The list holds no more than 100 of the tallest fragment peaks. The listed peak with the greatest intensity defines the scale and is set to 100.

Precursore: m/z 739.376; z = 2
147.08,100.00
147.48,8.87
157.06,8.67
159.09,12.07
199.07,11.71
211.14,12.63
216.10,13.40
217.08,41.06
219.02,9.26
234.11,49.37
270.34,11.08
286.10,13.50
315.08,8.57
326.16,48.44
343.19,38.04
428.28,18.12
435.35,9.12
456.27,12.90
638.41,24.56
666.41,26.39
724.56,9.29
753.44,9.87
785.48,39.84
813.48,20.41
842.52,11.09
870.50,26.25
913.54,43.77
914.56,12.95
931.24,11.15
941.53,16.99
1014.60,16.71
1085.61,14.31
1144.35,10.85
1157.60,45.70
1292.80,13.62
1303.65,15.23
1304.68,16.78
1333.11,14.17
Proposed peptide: WRLPLFGATDSSQ 99%
Mods: none
Matched intensity: 71%
Backbone bonds with an ion: 9 of 12
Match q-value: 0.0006
Precursor neutral mass: 1476.737 Da
Peak identities: y(1) +Q 147.08 | y(2) +S 234.11 | b(2) +WR 343.19 | b(3) +L 456.27 | b(5) +PL 666.41 | b(6) +F 813.48 | b(7) +G 870.50 | b(8) +A 941.53 | b(10) +TD 1157.60 | y(2)-H2O 216.10 | y(2)-NH3 217.08 | b(2)-NH3 326.16 | a(3) 428.28 | a(5) 638.41 | a(6) 785.48 | a(8) 913.54 | int. LP 211.14 | imm W 159.09

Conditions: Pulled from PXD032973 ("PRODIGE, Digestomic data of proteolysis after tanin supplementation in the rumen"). The sample was sourced from Medicago x varia. No protease digestion was performed before the peptides were measured.